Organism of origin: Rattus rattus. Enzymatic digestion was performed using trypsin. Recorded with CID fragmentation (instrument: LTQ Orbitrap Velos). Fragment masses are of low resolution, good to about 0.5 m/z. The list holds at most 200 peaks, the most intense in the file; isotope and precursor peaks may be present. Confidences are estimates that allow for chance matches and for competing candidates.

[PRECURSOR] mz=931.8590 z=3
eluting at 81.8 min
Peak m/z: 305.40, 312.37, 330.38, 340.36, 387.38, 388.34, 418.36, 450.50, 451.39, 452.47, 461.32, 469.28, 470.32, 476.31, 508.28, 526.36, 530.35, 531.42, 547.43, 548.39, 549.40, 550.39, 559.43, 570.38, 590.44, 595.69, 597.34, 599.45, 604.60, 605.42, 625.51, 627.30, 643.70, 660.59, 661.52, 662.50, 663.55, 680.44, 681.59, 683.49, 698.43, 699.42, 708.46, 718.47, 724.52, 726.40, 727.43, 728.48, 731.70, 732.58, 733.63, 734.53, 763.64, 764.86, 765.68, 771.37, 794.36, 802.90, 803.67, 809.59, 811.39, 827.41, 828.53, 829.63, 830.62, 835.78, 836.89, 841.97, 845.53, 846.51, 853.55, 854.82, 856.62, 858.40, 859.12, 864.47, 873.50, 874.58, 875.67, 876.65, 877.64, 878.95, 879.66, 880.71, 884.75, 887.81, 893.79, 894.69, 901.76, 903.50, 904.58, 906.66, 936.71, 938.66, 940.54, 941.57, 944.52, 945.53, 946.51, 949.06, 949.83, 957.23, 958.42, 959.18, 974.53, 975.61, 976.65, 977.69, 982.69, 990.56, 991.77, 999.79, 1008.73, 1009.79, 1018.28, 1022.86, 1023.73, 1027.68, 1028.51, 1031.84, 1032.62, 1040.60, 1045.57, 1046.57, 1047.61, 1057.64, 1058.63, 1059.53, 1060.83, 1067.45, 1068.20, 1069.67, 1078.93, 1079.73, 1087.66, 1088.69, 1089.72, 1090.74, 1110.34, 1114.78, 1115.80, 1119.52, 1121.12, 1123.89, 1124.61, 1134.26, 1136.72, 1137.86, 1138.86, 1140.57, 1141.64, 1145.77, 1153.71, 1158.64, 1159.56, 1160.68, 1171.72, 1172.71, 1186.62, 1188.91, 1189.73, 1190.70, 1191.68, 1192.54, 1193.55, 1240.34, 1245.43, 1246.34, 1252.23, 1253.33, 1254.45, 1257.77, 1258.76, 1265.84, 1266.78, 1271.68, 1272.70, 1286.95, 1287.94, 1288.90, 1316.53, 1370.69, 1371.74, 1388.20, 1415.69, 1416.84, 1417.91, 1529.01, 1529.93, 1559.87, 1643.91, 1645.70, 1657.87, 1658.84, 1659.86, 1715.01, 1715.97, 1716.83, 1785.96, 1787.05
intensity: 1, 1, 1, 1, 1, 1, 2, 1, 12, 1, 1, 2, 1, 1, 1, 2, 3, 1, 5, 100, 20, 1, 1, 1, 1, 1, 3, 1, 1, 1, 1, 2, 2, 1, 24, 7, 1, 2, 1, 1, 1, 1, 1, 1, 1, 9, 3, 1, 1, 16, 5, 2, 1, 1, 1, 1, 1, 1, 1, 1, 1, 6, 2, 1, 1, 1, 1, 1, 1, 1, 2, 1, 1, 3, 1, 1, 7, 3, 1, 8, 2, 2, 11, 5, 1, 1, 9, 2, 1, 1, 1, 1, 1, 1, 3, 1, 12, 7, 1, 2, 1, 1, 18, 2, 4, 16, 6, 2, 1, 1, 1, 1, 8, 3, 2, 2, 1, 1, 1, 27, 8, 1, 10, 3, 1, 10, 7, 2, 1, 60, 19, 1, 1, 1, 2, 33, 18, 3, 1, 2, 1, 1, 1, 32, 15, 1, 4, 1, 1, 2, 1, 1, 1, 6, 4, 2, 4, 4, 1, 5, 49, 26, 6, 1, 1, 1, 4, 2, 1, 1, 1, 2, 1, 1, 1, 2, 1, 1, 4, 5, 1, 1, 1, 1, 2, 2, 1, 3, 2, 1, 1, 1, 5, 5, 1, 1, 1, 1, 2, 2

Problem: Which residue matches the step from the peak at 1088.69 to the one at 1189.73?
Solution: A residue mass of 101.05, that of threonine (T), matches the observed gap of 101.04.

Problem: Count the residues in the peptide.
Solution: A total of 20 residues.

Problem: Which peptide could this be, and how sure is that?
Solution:
1. [iTRAQ8plex]-LGC[Carbamidomethyl]QIVLTPELEGAEFALPK[iTRAQ8plex] (very strong)

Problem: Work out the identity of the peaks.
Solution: b1 418.36; y1 451.39; y1 isotope 452.47; y2-H2O 530.35; y2-H2O isotope 531.42; y2 548.39; y2 isotope 549.40; y3 661.52; y3 isotope 662.50; y4 732.58; y4 isotope 733.63; b5 876.65; b5 isotope 877.64; y5 879.66; y5 isotope 880.71; b14^2 893.79; b15^2 958.42; b6 975.61; b6 isotope 976.65; y6 1008.73; y6 isotope 1009.79; b16^2 1031.84; b17^2 1067.45; b7 1088.69; b7 isotope 1089.72; b18^2 1123.89; y8 1136.72; y8 isotope 1137.86; b8-H2O 1171.72; y19^2 1188.91; b8 1189.73; b8 isotope 1190.70; b11 1529.01; b11 isotope 1529.93; b12 1657.87; b12 isotope 1658.84